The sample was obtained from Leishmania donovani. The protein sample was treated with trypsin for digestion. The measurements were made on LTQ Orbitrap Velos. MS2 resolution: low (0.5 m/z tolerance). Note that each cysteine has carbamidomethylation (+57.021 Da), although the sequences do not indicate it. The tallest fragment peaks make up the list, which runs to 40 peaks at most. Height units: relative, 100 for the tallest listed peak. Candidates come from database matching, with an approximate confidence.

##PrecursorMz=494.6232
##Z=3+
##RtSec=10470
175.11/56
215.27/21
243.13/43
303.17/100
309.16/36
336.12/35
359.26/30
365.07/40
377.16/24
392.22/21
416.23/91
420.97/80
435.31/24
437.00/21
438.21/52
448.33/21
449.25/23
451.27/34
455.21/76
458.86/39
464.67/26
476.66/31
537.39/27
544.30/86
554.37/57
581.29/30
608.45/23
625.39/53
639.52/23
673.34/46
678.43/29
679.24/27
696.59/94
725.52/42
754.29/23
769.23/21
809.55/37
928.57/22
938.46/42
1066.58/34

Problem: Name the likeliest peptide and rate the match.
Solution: GIANVVAALEQLQR [0.99]

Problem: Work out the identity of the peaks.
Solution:
175.11: y1
303.17: y2
416.23: y3
438.21: b5-NH3
455.21: b5
464.67: y8++
537.39: b6-NH3
544.30: y4
554.37: b6
581.29: b12-H2O++
625.39: b7
673.34: y5
678.43: b8-H2O
809.55: b9
928.57: y8
938.46: b10
1066.58: b11